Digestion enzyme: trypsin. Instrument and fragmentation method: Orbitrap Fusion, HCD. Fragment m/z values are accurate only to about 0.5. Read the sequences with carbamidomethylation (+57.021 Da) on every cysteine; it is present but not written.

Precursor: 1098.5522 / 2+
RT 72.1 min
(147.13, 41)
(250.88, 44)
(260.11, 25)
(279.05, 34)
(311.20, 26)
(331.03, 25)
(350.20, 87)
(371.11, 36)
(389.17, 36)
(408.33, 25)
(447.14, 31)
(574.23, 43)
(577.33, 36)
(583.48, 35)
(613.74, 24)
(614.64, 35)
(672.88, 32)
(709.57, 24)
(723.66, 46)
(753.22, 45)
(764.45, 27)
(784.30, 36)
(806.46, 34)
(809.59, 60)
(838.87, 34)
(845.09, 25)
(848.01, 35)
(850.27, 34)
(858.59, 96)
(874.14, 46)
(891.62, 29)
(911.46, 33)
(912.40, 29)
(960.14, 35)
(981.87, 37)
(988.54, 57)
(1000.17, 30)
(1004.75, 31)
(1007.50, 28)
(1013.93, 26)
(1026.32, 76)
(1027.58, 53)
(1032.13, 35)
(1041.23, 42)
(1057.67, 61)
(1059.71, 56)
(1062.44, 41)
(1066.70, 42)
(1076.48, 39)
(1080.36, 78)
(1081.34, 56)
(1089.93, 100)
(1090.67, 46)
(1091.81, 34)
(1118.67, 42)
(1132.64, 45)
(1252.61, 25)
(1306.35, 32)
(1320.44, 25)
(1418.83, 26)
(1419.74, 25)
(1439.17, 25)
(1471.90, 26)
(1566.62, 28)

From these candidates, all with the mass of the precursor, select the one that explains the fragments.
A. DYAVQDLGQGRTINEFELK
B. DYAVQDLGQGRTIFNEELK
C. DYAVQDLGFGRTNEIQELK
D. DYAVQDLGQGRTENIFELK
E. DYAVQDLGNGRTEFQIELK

E

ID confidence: secure, 99%
Fragment ions: 147.13 [y1], 260.11 [y2], 389.17 [y3], 1007.50 [y8], 753.22 [y13(2+)], 1041.23 [y18(2+)], 279.05 [b2], 350.20 [b3], 577.33 [b5], 1566.62 [b14], 848.01 [b15(2+)], 1089.93 [precursor-H2O(2+)]